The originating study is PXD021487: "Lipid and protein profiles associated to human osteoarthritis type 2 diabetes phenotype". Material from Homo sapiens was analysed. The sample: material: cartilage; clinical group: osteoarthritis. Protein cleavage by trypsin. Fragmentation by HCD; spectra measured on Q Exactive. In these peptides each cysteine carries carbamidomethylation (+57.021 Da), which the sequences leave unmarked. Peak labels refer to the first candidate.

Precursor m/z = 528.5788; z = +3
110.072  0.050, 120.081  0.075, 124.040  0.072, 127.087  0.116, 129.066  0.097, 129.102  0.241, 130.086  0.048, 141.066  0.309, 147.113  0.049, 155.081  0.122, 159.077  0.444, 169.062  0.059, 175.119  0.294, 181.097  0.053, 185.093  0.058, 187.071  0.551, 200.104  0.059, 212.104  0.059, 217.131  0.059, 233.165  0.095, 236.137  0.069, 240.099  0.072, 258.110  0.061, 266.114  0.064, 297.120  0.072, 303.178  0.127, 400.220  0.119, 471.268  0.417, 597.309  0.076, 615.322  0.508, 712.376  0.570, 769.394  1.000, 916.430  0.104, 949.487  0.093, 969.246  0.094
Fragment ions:
y1 +R	175.119
y3 +GA	303.178
y5 +PA	471.268
y5++	236.137
y7 +SG	615.322
y8 +P	712.376
y9 +G	769.394
y10 +M[Oxidation]	916.430
b2 +GE	187.071
b3 +A	258.110
y7-H2O	597.309
y11-CH4SO	949.487
b2-H2O	169.062
b3-H2O	240.099
b4-H2O	297.120
a2	159.077
internal GP-CO	127.087
internal AG	129.066
internal GP	155.081
internal PS	185.093
internal AQ	200.104
Best match: GEAGAQGPM[Oxidation]GPSGPAGAR (0.99)
Mods: oxidation on M9; Formula: C63H102N22O24S; Theoretical neutral mass: 1582.7158 Da; Matched intensity: 78%; Protein's organism: Homo sapiens; Observed mass: 1582.715 Da